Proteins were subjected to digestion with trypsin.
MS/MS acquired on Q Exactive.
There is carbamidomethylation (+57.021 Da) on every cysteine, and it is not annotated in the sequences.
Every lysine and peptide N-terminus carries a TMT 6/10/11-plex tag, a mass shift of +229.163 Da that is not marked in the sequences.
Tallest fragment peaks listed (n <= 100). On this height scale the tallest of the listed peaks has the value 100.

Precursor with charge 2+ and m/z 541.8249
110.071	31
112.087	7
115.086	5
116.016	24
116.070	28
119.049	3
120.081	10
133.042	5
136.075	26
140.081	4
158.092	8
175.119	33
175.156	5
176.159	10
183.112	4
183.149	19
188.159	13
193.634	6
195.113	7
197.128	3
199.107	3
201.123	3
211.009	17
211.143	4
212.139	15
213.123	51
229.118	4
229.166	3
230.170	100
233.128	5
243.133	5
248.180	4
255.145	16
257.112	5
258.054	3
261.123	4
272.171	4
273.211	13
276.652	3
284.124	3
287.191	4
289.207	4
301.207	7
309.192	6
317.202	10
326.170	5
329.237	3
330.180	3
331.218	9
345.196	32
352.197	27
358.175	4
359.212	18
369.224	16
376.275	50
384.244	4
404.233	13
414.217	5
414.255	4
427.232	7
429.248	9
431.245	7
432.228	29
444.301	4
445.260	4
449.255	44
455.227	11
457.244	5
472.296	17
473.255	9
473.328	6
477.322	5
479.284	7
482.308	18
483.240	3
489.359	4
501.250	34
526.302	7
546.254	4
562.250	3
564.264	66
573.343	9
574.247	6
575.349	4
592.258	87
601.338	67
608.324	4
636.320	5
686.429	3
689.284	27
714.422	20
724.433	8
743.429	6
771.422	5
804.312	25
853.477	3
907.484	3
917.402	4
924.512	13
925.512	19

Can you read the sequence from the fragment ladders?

The precursor at m/z 541.8249 with charge 2+ has a neutral mass of 1081.635 Da.

The y ladder begins at 19.018 (water plus a proton) and is read from the C-terminus:
y1 175.119: +156.101 = R
y2 272.171: +97.052 = P
y3 369.224: +97.053 = P
y4 482.308: +113.084 = L/I
y6 724.433: +242.125 = a mass that would fit E + L/I
The last y ion falls 358.21 short of MH+, which corresponds to E with the terminal +229.16

Here is the b series, read from the N-terminus and starting from a proton (1.007):
b1 359.212: +358.205 = E with the terminal +229.16
b2 472.296: +113.084 = L/I
b3 601.338: +129.042 = E
b4 714.422: +113.084 = L/I
The last b ion falls 350.21 short of MH+ minus water, which corresponds to a gap, left open

The matching peptide is ELEIPPR; 1081.633 Da is its calculated mass. The masses do not tell L from I, so that choice is not read from the ladders.

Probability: 99%
Identified fragments: 112.087 = immonium R-17, 158.092 = y1-17, 175.119 = y1, 230.170 = tag ion, 255.145 = y2-17, 272.171 = y2, 331.218 = a1, 352.197 = y3-17, 359.212 = b1, 369.224 = y3, 444.301 = a2, 472.296 = b2, 482.308 = y4, 573.343 = a3, 601.338 = b3, 686.429 = a4, 714.422 = b4, 724.433 = y6